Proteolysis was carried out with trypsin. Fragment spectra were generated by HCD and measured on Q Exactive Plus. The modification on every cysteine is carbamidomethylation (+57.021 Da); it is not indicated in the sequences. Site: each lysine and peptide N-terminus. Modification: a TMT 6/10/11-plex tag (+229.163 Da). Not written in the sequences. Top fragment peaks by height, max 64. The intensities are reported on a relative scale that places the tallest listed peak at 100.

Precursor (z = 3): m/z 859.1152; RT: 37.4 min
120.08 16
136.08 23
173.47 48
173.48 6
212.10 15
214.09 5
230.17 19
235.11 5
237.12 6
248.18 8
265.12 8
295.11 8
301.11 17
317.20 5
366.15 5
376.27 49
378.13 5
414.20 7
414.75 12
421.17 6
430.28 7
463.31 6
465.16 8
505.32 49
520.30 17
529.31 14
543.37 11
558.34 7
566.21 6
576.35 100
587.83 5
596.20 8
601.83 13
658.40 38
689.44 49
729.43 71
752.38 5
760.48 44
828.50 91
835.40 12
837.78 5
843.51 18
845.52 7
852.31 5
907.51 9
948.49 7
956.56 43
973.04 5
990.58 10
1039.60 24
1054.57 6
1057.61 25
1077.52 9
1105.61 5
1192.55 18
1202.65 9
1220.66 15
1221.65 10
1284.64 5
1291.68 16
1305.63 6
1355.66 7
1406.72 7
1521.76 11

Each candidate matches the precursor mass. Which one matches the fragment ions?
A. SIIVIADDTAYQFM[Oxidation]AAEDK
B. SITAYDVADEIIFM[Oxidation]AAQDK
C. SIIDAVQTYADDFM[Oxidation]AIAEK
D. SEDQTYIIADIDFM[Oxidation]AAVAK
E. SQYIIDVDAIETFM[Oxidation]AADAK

C - SIIDAVQTYADDFM[Oxidation]AIAEK. b and y ions matched to peaks: 4 for A, 3 for B, 20 for C, 2 for D and 2 for E.

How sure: secure, 99%
Peak labels:
imm F: 120.08
imm Y: 136.08
cleaved tag: 230.17
internal-YA: 235.11
internal-TY-28: 237.12
internal-TY: 265.12
internal-FM[Oxidation]: 295.11
b1: 317.20
internal-FM[Oxidation]A: 366.15
y1: 376.27
internal-DDF: 378.13
internal-DAVQ: 414.20
b2: 430.28
internal-YADD: 465.16
y2: 505.32
b3: 543.37
y3-18: 558.34
y3: 576.35
b4: 658.40
y4: 689.44
b5: 729.43
y5: 760.48
b6: 828.50
y6-64: 843.51
y6: 907.51
b7: 956.56
y7-64: 990.58
b8-18: 1039.60
y7: 1054.57
b8: 1057.61
y8-64: 1105.61
b9: 1220.66
y9: 1284.64
y10: 1355.66
b11: 1406.72
b12: 1521.76